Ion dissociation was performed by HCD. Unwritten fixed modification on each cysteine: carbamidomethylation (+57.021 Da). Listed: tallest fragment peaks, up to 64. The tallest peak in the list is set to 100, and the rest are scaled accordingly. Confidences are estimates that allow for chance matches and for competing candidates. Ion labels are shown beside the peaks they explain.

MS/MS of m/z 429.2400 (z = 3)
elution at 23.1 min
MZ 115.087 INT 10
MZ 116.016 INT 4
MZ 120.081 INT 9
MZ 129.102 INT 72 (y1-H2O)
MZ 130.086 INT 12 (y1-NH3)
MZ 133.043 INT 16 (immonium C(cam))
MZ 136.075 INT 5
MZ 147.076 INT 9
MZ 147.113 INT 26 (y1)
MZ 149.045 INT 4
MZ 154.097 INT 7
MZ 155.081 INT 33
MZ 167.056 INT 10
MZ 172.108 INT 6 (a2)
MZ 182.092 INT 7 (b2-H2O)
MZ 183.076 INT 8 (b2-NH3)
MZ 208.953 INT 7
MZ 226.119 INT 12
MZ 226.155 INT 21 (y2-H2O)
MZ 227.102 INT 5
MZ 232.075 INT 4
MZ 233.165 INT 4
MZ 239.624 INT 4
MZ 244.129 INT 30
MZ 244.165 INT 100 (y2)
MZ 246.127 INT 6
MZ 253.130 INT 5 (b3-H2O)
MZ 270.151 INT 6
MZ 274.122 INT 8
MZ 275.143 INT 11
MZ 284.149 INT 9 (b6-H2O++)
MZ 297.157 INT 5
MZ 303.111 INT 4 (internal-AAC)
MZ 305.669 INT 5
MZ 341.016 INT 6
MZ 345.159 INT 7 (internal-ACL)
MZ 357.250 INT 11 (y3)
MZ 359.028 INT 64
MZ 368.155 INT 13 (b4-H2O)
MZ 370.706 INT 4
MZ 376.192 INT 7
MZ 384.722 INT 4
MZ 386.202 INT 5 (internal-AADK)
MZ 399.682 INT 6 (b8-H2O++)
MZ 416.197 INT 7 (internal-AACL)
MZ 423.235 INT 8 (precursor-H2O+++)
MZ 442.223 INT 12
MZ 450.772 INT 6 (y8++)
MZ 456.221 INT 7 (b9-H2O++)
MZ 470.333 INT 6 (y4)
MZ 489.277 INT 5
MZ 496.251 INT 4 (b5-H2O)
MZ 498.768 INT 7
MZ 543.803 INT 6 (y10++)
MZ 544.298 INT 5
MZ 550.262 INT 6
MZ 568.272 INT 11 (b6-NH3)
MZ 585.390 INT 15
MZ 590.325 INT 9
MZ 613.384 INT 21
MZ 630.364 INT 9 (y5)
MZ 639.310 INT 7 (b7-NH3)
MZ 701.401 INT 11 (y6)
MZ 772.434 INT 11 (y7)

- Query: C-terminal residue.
  Lysine (K).

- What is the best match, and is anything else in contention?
  QAADKAACLLPK
How sure: 0.90